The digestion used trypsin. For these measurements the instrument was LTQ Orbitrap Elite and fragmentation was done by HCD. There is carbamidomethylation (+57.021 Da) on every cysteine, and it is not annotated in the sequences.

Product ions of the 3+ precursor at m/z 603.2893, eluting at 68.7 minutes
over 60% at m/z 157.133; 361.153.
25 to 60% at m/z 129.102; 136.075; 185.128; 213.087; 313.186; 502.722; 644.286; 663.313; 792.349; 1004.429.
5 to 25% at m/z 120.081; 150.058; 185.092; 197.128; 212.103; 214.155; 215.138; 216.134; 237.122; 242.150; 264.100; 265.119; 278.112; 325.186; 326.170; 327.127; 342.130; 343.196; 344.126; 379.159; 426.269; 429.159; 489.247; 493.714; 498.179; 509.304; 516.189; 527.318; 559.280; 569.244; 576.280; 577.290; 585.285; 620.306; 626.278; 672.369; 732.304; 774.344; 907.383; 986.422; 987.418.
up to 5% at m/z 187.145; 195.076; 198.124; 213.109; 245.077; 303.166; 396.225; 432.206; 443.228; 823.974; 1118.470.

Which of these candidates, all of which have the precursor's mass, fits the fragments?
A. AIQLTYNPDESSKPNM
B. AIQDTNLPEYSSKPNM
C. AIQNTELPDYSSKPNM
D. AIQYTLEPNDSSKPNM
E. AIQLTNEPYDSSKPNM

Candidate A, AIQLTYNPDESSKPNM.

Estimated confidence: 99%
Ion assignments: [(157.133, "a2"), (361.153, "y3"), (136.075, "Y immonium"), (213.087, "PD internal"), (313.186, "b3"), (1004.429, "y9"), (502.722, "y9(2+)"), (663.313, "y6"), (185.128, "b2"), (792.349, "y7"), (644.286, "PDESSK internal"), (907.383, "y8"), (489.247, "y4"), (242.150, "IQ internal"), (212.103, "NP internal"), (216.134, "SK internal"), (342.130, "PDE internal"), (576.280, "y5"), (237.122, "TY-CO internal"), (185.092, "PD-CO internal"), (325.186, "QLT-H2O internal"), (214.155, "IQ-CO internal"), (278.112, "YN internal"), (509.304, "b5-H2O"), (493.714, "y9-H2O(2+)"), (344.126, "y3-NH3"), (527.318, "b5"), (197.128, "LT-H2O internal"), (987.418, "y9-NH3"), (150.058, "y1"), (774.344, "y7-H2O"), (426.269, "b4"), (379.159, "TYN internal"), (429.159, "PDES internal"), (672.369, "b6-H2O"), (343.196, "QLT internal"), (986.422, "y9-H2O"), (265.119, "TY internal"), (215.138, "LT internal"), (264.100, "y2"), (516.189, "PDESS internal"), (327.127, "NPD internal"), (187.145, "LT-CO internal"), (432.206, "ESSK internal"), (245.077, "DE internal"), (198.124, "SK-H2O internal"), (213.109, "NP internal M+1"), (303.166, "SSK internal"), (1118.470, "y10")]